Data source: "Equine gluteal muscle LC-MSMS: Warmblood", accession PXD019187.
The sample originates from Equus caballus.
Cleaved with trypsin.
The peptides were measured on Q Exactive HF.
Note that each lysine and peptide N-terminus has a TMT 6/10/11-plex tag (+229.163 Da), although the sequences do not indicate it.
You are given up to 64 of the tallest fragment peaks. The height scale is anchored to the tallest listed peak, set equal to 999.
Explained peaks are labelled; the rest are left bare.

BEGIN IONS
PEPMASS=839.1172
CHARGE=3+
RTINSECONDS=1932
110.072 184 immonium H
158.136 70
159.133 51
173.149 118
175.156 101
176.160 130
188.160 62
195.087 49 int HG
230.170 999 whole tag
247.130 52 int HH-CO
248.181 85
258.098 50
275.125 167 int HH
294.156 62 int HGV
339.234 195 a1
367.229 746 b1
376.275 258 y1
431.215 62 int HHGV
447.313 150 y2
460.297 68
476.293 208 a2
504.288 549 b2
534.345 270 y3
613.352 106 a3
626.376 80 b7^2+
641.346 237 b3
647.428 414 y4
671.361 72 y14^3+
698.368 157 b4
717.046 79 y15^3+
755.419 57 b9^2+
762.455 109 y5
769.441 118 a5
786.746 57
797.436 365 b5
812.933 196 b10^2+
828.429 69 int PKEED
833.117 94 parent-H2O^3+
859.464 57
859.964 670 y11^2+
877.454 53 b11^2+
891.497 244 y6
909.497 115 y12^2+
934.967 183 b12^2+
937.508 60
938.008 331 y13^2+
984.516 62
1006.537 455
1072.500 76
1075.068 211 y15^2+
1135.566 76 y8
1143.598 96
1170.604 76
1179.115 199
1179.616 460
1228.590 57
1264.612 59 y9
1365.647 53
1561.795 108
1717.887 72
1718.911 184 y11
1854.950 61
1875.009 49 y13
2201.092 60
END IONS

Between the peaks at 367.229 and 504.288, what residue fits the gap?
The gap amounts to 137.059; the matching residue is histidine (H) at residue mass 137.059.

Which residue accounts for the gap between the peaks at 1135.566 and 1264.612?
Observed difference: 129.046. Matching residue: glutamate (E). Residue mass: 129.043.

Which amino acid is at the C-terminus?
K, lysine.

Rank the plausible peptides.
HHHGVPKEEDEDISAK
Match confidence: 99%